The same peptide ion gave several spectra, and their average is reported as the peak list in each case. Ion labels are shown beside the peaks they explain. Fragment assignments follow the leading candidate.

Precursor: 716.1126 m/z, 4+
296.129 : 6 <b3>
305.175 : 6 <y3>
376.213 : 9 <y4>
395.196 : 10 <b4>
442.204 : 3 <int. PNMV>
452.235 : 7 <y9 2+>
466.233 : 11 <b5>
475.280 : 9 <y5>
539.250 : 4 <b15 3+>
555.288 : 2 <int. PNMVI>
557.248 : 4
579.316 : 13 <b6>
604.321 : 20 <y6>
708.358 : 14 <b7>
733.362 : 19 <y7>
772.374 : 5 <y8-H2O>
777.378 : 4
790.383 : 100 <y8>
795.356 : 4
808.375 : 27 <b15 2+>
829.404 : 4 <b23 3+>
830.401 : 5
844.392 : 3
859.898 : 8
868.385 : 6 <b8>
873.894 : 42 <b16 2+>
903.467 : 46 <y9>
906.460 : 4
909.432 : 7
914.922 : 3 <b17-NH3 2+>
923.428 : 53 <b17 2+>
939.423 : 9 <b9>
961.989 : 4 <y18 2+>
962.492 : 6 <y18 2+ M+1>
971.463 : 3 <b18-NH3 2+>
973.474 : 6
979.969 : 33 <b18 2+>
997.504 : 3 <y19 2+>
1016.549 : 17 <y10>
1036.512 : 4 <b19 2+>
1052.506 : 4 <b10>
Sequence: ASHVALEC[Carbamidomethyl]ALQSHPNMVILGEEVAASK - very strong, 99%
Theoretical neutral mass: 2860.4211 Da; Explained intensity: 92%; Cleavages seen: 18 of 26

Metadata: The sample comes from Zea mays. The peptide ions were fragmented by CID.